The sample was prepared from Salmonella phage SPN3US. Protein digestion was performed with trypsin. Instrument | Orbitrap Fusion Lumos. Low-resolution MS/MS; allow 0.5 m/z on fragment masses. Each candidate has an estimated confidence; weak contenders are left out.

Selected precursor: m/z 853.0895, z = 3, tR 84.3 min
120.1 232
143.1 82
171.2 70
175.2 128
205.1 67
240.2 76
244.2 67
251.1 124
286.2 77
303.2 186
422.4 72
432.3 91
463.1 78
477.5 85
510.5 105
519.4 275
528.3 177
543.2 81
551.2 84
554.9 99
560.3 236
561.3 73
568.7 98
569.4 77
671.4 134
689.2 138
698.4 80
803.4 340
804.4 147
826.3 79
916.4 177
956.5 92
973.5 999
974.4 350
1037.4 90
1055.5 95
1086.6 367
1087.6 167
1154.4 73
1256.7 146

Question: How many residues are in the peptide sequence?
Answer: Its length is 22 residues.

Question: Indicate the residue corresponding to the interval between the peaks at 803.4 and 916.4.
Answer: The gap comes to 113.0. The residue that fits is leucine or isoleucine (L/I), residue mass 113.1.

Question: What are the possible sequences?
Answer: IHNGEM(ox)QQTVFGILGINEQEQR
Match probability: 99%
Close rivals: none

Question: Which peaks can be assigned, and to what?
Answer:
ion	m/z
F immonium	120.1
y1	175.2
b2	251.1
y2-17	286.2
y2	303.2
b4	422.4
y3	432.3
b9-18(2+)	519.4
b9(2+)	528.3
y4-17	543.2
b5	551.2
y4	560.3
y4 13C	561.3
y5	689.2
b6	698.4
y6	803.4
y6 13C	804.4
b7	826.3
y7	916.4
y8-17	956.5
y8	973.5
y8 13C	974.4
b9-18	1037.4
b9	1055.5
y9	1086.6
y9 13C	1087.6
y11	1256.7

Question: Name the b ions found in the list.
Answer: b2, b4, b5, b6, b7 and b9.

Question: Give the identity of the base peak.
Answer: Peak at m/z 973.5, assigned y8: the last 8 residues (GINEQEQR), charge 1+.